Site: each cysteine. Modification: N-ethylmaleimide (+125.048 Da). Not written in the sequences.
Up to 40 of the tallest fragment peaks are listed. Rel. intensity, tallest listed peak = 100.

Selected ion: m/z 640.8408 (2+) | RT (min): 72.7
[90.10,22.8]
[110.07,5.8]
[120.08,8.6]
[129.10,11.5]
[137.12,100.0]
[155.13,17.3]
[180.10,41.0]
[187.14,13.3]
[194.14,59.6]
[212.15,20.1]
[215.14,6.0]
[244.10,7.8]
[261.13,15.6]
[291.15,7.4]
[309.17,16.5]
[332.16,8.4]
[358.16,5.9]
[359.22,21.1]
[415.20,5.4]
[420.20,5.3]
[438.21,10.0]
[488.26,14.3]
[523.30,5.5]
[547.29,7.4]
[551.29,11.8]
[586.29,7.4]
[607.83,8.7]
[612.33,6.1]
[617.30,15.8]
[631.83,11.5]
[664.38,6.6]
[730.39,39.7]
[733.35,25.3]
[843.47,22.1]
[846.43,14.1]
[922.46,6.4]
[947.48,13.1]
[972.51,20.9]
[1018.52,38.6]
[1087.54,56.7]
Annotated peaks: 155.13 is y(1) +K(+8.01), 212.15 is y(2) +G, 359.22 is y(3) +F, 488.26 is y(4) +E, 617.30 is y(5) +E, 730.39 is y(6) +L, 843.47 is y(7) +I, 972.51 is y(8) +E, 1087.54 is y(9) +D, 612.33 is y(10) 2+ +K(+8.01), 194.14 is b(2) +GK(+8.01), 309.17 is b(3) +D, 438.21 is b(4) +E, 551.29 is b(5) +I, 664.38 is b(6) +L, 922.46 is b(8) +EE, 137.12 is y(1)-H2O, 291.15 is b(3)-H2O, 420.20 is b(4)-H2O, 523.30 is a(5), 631.83 is precursor-H2O 2+, 358.16 is internal DEI, 120.08 is Imm-F
Match: GK(+8.01)DEILEEFGK(+8.01) (0.99)
Molecular formula: C44[13C]12H89N9[15N]4O20 | Explained intensity: 66% | Bonds covered: 10 of 10 | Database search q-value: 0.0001 | Order taken from the database: none

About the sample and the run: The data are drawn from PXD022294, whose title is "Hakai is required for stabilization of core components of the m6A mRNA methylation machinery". organism=Drosophila melanogaster. Recorded for this sample: strain: S2R+; material: cells; silac mix: Hakai knockdown (heavy) vs lacZ control knockdown (light), forward. The sample was digested using trypsin. These are HCD spectra acquired on Q Exactive Plus.